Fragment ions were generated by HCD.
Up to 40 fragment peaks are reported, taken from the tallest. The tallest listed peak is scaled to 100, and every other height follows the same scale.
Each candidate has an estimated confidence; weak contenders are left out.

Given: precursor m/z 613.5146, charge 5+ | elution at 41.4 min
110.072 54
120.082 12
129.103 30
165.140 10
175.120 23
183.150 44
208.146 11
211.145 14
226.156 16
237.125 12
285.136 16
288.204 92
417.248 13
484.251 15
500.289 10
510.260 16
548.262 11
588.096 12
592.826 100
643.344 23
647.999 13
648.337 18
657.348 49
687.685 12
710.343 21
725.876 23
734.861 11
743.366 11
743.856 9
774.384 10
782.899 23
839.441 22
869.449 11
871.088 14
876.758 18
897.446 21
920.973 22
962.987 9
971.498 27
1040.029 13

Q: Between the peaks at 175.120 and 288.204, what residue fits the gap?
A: The gap is 113.084, which matches leucine or isoleucine (L/I), residue mass 113.084.

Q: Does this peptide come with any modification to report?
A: No reportable modification.

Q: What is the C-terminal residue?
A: Arginine, symbol R.

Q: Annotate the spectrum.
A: 175.120 -> y1 +R, 288.204 -> y2 +L, 417.248 -> y3 +E, 643.344 -> y5 +PE, 500.289 -> y8^2 +LSR, 592.826 -> y10^2 +GQ, 657.348 -> y11^2 +E, 725.876 -> y12^2 +H, 484.251 -> y12^3, 782.899 -> y13^2 +N, 839.441 -> y14^2 +L, 920.973 -> y15^2 +Y, 971.498 -> y16^2 +T, 647.999 -> y16^3, 1040.029 -> y17^2 +H, 876.758 -> y22^3, 226.156 -> b2 +KP, 869.449 -> y7-NH3, 648.337 -> y11-H2O^2, 774.384 -> y13-NH3^2, 962.987 -> y16-NH3^2, 208.146 -> b2-H2O, 183.150 -> PL-CO internal, 211.145 -> PL internal, 285.136 -> FH internal, 510.260 -> PPLSD internal, 110.072 -> immonium H, 120.082 -> immonium F

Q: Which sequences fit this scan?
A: KPPLSDAEFHTYLNHEGQLSRPEELR [99%]

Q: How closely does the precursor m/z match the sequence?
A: Theoretical m/z = 613.5115, thus error = +5.1 ppm.